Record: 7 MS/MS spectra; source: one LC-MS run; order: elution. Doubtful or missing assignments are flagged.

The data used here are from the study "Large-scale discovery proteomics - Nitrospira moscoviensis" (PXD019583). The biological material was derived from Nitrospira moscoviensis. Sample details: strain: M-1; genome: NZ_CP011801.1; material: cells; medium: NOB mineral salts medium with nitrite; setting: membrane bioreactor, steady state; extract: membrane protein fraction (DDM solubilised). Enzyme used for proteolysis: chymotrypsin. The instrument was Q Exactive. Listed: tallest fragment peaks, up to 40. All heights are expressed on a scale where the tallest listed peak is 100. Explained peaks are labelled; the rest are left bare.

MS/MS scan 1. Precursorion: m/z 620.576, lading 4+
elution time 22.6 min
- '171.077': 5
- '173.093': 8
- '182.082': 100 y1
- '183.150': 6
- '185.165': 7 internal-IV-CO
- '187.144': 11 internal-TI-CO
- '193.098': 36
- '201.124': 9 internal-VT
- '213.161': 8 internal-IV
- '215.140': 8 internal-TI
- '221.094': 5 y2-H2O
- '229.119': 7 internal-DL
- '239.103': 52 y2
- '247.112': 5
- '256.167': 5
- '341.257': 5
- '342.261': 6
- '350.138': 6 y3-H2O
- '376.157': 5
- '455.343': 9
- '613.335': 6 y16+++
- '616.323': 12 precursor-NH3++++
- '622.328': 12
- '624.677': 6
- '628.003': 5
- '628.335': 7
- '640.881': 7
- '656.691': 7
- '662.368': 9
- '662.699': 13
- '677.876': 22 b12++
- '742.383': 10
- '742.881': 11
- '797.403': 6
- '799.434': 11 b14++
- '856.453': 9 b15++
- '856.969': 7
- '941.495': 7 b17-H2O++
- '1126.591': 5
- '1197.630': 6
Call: (+27.99)-TDLGRAKRVTIDKDNSTIVEGY [doubtful, 30%]

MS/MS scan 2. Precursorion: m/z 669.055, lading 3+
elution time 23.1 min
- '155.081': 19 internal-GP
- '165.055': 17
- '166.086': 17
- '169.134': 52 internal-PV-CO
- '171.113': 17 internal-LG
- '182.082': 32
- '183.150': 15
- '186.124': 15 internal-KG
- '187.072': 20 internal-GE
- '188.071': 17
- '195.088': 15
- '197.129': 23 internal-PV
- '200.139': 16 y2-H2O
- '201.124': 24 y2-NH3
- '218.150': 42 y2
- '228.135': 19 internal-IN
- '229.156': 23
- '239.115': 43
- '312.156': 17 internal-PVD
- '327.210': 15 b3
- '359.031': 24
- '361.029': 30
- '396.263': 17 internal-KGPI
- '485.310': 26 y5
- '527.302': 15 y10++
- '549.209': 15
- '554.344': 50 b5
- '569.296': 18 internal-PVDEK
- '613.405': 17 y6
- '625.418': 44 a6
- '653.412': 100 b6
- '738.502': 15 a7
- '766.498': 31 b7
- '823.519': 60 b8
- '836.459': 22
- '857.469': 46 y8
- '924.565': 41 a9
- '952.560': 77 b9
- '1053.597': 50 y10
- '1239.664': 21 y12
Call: GRLINVLGEPVDEKGPIKA [confident, 99%]
Calculated monoisotopic mass: 2004.1368 Da
Cleavages seen: 10 of 18
Cleavage: one end was not made by the enzyme

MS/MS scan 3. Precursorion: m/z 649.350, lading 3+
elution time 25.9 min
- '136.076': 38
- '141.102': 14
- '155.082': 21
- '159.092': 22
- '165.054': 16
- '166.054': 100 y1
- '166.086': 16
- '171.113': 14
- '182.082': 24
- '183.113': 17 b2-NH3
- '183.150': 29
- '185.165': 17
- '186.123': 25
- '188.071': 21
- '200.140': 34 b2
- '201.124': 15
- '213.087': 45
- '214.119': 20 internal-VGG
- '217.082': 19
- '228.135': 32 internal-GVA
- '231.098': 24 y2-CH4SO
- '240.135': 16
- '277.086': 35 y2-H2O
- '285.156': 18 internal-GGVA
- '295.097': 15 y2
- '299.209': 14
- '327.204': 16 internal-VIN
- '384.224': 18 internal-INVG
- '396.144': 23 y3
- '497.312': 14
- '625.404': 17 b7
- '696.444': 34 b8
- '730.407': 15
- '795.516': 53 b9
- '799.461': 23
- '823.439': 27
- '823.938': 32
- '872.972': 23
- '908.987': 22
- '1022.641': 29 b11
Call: AKIVGGVAVINVGAATETEM(+15.99) [fairly confident, 90%]
Calculated monoisotopic mass: 1945.0190 Da
Cleavages seen: 8 of 19
Cleavage: one end was not made by the enzyme

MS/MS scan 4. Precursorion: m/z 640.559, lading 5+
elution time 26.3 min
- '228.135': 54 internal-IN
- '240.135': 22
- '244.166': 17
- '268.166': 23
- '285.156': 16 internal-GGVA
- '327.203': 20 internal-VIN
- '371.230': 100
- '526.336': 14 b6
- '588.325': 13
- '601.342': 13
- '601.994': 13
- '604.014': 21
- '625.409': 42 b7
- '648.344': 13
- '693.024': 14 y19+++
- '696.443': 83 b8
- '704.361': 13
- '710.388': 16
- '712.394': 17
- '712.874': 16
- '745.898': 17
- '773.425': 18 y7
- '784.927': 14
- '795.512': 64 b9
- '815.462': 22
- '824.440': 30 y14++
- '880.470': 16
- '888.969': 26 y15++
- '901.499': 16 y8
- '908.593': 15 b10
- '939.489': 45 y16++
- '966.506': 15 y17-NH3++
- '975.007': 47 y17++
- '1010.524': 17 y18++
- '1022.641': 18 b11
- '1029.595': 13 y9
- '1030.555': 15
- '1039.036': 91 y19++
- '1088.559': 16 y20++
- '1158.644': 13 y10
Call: AKIVGGVAVINVGAATETEMKEKKARVEDAL with an M+1 precursor [confident, 99%]
Calculated monoisotopic mass: 3196.7489 Da
Cleavages seen: 16 of 30

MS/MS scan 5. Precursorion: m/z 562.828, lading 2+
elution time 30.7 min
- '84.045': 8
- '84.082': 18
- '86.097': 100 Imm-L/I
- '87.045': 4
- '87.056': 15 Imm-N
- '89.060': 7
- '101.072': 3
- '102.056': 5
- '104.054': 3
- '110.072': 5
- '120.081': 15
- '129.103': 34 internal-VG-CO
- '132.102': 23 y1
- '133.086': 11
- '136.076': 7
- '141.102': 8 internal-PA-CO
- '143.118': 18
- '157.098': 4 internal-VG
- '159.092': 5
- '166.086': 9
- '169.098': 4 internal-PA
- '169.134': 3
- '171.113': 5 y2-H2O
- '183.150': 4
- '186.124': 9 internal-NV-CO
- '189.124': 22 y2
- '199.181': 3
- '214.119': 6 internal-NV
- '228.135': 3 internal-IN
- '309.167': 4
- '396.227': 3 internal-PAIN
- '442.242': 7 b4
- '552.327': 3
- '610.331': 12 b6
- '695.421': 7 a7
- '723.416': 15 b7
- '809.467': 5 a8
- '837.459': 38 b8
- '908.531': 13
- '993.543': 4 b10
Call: (+27.99)-SGIRPAINVGL [leaning, 80%]

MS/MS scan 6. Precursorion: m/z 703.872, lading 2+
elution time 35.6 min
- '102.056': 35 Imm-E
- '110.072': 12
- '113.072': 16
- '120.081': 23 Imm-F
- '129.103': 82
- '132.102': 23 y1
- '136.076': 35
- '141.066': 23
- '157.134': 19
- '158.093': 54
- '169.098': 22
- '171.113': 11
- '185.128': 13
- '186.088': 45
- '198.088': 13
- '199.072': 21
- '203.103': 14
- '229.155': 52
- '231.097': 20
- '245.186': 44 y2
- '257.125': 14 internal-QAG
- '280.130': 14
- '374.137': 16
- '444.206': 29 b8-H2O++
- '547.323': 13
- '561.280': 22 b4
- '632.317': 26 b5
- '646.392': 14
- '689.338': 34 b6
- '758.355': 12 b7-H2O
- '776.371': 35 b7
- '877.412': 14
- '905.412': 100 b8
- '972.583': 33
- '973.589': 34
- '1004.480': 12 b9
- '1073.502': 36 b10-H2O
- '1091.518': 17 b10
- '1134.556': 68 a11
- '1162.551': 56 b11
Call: (+27.99)-RFTQAGSEVSALL [leaning, 75%]

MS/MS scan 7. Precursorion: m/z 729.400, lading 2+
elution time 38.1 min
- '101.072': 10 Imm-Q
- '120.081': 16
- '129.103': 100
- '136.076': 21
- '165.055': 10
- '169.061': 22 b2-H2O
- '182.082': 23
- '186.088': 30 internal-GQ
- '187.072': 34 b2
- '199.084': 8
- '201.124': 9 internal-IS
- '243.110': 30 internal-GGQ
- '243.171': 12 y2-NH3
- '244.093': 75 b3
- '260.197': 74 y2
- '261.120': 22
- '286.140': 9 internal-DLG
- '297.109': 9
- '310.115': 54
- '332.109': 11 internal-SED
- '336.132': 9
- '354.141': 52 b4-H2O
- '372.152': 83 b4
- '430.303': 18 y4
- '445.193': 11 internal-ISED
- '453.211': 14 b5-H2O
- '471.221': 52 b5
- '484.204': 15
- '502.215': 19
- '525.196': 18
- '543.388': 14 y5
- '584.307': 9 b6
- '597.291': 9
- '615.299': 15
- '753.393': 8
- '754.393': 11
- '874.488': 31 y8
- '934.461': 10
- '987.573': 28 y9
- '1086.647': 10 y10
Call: (+27.99)-TGGQVISEDLGIKL [fairly confident, 85%]
Calculated monoisotopic mass: 1456.7773 Da
Cleavages seen: 8 of 13